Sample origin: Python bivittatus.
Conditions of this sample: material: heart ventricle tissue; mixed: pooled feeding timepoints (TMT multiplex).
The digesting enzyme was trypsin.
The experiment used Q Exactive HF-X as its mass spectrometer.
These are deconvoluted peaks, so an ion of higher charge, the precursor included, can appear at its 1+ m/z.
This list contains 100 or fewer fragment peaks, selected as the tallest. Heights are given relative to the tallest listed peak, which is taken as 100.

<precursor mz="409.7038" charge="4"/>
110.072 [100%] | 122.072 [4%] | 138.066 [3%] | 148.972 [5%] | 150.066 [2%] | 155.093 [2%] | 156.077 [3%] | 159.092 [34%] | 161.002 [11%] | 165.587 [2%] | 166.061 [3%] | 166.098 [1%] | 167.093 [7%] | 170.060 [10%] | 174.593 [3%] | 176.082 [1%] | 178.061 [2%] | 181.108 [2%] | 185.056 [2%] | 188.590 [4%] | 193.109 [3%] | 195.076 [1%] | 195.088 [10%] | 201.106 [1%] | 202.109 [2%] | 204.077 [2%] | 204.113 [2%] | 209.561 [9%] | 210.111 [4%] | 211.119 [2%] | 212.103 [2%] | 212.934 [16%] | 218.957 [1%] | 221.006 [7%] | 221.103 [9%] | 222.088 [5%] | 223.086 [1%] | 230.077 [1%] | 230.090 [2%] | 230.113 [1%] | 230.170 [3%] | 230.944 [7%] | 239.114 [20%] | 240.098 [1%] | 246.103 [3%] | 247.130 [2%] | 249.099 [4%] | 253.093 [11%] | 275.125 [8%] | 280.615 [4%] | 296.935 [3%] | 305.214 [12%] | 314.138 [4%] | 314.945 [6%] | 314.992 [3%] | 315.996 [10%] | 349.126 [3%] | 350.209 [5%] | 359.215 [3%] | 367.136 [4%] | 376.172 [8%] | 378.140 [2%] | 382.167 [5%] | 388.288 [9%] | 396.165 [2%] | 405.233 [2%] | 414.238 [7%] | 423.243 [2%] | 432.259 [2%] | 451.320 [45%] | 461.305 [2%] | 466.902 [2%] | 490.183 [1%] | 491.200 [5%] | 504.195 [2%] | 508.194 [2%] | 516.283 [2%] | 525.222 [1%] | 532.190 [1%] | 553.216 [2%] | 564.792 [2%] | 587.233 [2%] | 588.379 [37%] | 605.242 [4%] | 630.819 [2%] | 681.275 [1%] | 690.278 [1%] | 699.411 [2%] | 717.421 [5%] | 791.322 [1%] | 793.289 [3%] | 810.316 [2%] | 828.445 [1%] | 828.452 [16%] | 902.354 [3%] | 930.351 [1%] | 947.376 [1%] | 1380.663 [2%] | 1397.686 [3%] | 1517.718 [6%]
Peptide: THHDNWQEHK[+304.2071]
Probability: 99%
Chemical formula: C65[13C]7H103N21[15N]2O21 | Theoretical neutral mass: 1634.7874 Da | Precursor error: -0.8 ppm | Backbone bonds with an ion: 8 of 9 | From protein: Proteasome activator complex subunit 4-like (LOC103057627, A0A9F2WK80) | Location: 610-619 | Organism: Python bivittatus
Peaks accounted for: 110.072 (imm(H)), 451.320 (y1), 588.379 (y2), 159.092 (imm(W)), 239.114 (b2), 828.452 (y4-NH3), 305.214 (cleaved tag), 253.093 (HD internal), 221.103 (b2-H2O), 376.172 (b3), 275.125 (HH internal), 414.238 (y4-H2O 2+), 1517.718 (y9-NH3), 491.200 (b4), 717.421 (y3), 350.209 (y3-H2O 2+), 367.136 (HDN internal), 605.242 (b5), 188.590 (b3 2+), 359.215 (y3 2+), 1397.686 (y8), 902.354 (b7-NH3), 246.103 (b4 2+), 396.165 (b6 2+), 504.195 (HHDN internal), 516.283 (y5 2+), 699.411 (y3-H2O), 211.119 (a2), 423.243 (y4 2+), 630.819 (y7 2+), 587.233 (b5-H2O), 1380.663 (y8-NH3), 247.130 (HH-CO internal), 553.216 (HDNW internal), 564.792 (y6-NH3 2+), 230.077 (DN internal), 791.322 (b6)